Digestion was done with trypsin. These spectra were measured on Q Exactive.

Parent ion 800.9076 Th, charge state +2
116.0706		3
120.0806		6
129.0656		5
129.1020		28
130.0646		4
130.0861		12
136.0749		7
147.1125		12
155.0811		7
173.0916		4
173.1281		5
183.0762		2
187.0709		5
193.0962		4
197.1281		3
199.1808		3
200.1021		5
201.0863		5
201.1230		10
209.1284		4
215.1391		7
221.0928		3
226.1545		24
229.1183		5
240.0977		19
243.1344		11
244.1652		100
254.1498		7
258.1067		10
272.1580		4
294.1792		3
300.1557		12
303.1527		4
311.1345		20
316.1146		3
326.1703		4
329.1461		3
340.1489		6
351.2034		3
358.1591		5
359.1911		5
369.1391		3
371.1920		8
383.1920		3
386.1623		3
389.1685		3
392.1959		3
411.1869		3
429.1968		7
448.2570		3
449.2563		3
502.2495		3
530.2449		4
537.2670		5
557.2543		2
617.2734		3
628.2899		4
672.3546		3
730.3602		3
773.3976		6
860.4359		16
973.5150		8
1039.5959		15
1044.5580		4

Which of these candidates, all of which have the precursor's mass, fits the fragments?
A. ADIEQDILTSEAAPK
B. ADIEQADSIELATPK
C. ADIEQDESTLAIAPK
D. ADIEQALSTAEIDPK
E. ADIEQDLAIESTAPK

D; ADIEQALSTAEIDPK.

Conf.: high
Peak labels:
mz,ion
147.1125,y1+
244.1652,y2+
359.1911,y3+
672.3546,y6+
773.3976,y7+
860.4359,y8+
973.5150,y9+
1044.5580,y10+
187.0709,b2+
300.1557,b3+
429.1968,b4+
557.2543,b5+
628.2899,b6+
129.1020,y1-H2O+
130.0861,y1-NH3+
226.1545,y2-H2O+
411.1869,b4-H2O+
272.1580,a3+
311.1345,internal-EQA-H2O
326.1703,internal-IDP
329.1461,internal-EQA
340.1489,internal-DIE-H2O
358.1591,internal-DIE
371.1920,internal-IEQ
389.1685,internal-STAE